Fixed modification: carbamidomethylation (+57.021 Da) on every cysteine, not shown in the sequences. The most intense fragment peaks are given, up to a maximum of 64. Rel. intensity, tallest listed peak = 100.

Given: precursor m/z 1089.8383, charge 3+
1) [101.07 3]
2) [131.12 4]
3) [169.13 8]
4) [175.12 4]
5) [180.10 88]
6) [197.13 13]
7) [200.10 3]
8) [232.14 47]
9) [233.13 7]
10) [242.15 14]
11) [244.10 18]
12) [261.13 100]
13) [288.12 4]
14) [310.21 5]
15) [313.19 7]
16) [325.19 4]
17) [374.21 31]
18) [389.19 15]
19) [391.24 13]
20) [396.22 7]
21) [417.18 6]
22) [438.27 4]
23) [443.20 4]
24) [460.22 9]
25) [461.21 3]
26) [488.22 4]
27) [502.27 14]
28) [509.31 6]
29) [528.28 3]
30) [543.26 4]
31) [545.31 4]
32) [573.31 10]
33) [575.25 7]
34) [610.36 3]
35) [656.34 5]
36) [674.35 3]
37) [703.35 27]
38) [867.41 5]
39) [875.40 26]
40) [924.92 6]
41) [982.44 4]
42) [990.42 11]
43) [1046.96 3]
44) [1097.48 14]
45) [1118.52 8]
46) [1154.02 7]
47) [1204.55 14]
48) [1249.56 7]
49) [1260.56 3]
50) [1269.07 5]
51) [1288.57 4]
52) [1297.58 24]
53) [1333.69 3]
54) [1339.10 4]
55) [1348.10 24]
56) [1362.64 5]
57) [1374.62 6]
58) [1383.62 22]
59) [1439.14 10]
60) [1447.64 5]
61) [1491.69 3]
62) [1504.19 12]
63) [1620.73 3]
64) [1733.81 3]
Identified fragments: 101.07 [Imm-Q], 175.12 [y1], 197.13 [b2-CH4SO], 200.10 [internal-QA], 232.14 [y2], 233.13 [a2], 242.15 [internal-LQ], 261.13 [b2], 288.12 [internal-TGE], 310.21 [b3-CH4SO], 313.19 [internal-LQA], 374.21 [b3], 389.19 [internal-M(+15.99)LQ], 438.27 [b4-CH4SO], 443.20 [y4-H2O], 460.22 [internal-M(+15.99)LQA], 461.21 [y4], 502.27 [b4], 509.31 [b5-CH4SO], 545.31 [a5], 573.31 [b5], 575.25 [y5], 610.36 [b6-CH4SO], 656.34 [b6-H2O], 674.35 [b6], 703.35 [y6], 867.41 [y15++], 875.40 [y8], 924.92 [y16++], 982.44 [y17++], 990.42 [y9], 1046.96 [y18++], 1097.48 [y19++], 1118.52 [y10], 1154.02 [y20++], 1204.55 [y21++], 1249.56 [y11], 1260.56 [y22-NH3++], 1269.07 [y22++], 1288.57 [y23-H2O++], 1297.58 [y23++], 1339.10 [y24-H2O++], 1348.10 [y24++], 1362.64 [y12], 1374.62 [y25-H2O++], 1383.62 [y25++], 1439.14 [y26-NH3++], 1447.64 [y26++], 1491.69 [y13], 1504.19 [y27++], 1620.73 [y14], 1733.81 [y15]
Top hit: IM(+15.99)LQATGETITEDDIEELMKDGDKNNDGR [0.99]
Calculated mass: 3266.4919 Da
Precursor error: +0.4 ppm
Backbone bonds with an ion: 25 of 28
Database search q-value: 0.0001
Protein match: Troponin C, slow skeletal and cardiac muscles (TNNC1, P63316)
Residues: 119-147
Species: Homo sapiens
Measured neutral mass: 3266.493 Da
Stretches of unproven order: I1-M2, G22-D23, N26-D27

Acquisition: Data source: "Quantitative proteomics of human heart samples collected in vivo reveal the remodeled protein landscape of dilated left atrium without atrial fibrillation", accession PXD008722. The biological source of the sample is Homo sapiens. Digestion protease: trypsin. Which instrument and fragmentation? Q Exactive and HCD.